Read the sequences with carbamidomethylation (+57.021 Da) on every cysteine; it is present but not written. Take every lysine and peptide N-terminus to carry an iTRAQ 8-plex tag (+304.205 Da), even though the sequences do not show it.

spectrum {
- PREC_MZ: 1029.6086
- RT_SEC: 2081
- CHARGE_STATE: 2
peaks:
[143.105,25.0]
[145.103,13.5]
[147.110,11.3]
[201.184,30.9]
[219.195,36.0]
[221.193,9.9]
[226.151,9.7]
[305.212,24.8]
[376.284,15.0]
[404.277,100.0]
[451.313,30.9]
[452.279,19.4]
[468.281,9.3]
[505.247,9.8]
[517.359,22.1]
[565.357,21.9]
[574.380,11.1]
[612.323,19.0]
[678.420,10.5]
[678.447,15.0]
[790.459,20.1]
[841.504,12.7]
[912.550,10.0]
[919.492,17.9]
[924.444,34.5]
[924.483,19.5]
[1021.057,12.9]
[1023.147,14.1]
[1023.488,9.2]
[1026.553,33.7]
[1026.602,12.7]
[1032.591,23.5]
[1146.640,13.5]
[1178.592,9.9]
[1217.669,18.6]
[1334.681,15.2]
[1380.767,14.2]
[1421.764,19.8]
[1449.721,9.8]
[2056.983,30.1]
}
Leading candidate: VLGTDELNAYLNK, 99%
Modified residues: only the fixed ones | Precursor mass error: +19.8 ppm | Matched intensity: 48% | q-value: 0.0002 | Stretches of unproven order: T4-D5
Peak assignments:
m/z 451.313: y1
m/z 565.357: y2
m/z 678.447: y3
m/z 841.504: y4
m/z 912.550: y5
m/z 1026.602: y6
m/z 404.277: b1
m/z 517.359: b2
m/z 574.380: b3
m/z 790.459: b5
m/z 919.492: b6
m/z 1032.591: b7
m/z 1146.640: b8
m/z 1217.669: b9
m/z 376.284: a1
m/z 1021.057: parent-NH3++
m/z 305.212: whole tag

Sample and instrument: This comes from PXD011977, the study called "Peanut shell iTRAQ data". Source organism: Arachis hypogaea. The sample: run type: fraction series; material: shell; extract: high-pH reversed-phase peptide fraction; itraq channels: mixed treatment conditions. The proteins underwent trypsin digestion. Spectra were acquired on TripleTOF 5600.